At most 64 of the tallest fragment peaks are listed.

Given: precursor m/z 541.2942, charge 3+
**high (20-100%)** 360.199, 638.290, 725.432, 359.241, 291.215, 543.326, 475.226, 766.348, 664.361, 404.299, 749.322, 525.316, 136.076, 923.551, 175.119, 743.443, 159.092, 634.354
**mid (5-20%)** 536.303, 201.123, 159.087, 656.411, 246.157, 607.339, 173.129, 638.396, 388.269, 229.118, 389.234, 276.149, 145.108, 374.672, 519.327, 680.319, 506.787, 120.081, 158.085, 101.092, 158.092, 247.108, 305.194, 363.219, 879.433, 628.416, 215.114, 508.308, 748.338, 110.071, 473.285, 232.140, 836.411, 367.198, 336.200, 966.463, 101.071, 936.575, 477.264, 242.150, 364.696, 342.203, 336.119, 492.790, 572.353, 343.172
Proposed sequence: [+144.1021]-TLPSLSLQYDGAGR (0.99)
Formula: C68[13C]3H116N19[15N]O23; Calculated monoisotopic mass: 1620.8593 Da; Share of listed intensity explained: 61%; Backbone bonds with an ion: 11 of 13; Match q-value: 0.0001; Source protein: Alpha-N-acetylgalactosaminide alpha-2,6-sialyltransferase 2 (St6galnac2, C0J8I2); Location: 268-281; Species: Mus musculus; Specificity: one end was not made by the enzyme
Peak annotations: 101.071 imm. Q; 136.076 imm. Y; 145.108 tag ion; 158.092 y1-NH3; 173.129 SL-CO internal; 175.119 y1; 201.123 SL internal; 215.114 y2-NH3; 232.140 y2; 242.150 LQ internal; 246.157 b1; 336.119 YDG internal; 343.172 y4-NH3; 359.241 b2; 360.199 y4; 374.672 y7-H2O^2+; 475.226 y5; 525.316 b4-H2O; 543.326 b4; 628.416 a5; 638.290 y6; 638.396 b5-H2O; 656.411 b5; 725.432 b6-H2O; 743.443 b6; 748.338 y7-H2O; 749.322 y7-NH3; 766.348 y7; 879.433 y8; 966.463 y9

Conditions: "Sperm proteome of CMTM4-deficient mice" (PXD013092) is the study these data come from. Derived from Mus musculus. Recorded for this sample: material: sperm; itraq mix: Cmtm4 knockout and wild type. The digestion used trypsin. Data acquired on Q Exactive.